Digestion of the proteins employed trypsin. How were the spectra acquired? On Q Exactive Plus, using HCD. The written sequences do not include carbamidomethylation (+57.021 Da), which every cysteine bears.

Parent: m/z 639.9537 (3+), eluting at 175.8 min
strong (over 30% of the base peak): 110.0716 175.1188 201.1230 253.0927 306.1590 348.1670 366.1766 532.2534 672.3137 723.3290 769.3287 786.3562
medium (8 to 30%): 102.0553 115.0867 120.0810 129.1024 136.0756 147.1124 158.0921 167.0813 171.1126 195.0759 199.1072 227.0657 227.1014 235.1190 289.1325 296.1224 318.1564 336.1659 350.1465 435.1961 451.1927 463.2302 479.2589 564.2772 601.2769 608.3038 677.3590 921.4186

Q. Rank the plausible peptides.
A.
* TPHDILEDINAS[Phospho]PEMR (near certain, 99%)

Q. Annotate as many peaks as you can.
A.
| m/z | ion |
|---|---|
| 102.06 | immonium E |
| 110.07 | immonium H |
| 158.09 | y1-NH3 |
| 171.11 | a2 |
| 175.12 | y1 |
| 199.11 | b2 |
| 227.10 | PE internal |
| 235.12 | PH internal |
| 253.09 | HD internal |
| 289.13 | y2-NH3 |
| 306.16 | y2 |
| 318.16 | b3-H2O |
| 336.17 | b3 |
| 350.15 | PHD internal |
| 366.18 | HDI internal |
| 435.20 | y3 |
| 451.19 | b4 |
| 463.23 | PHDI internal |
| 479.26 | HDIL internal |
| 532.25 | y4 |
| 564.28 | b5 |
| 601.28 | y5-H3PO4 |
| 672.31 | y6-H3PO4 |
| 677.36 | b6 |
| 786.36 | y7-H3PO4 |

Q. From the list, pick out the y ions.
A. y1, y2, y3 and y4.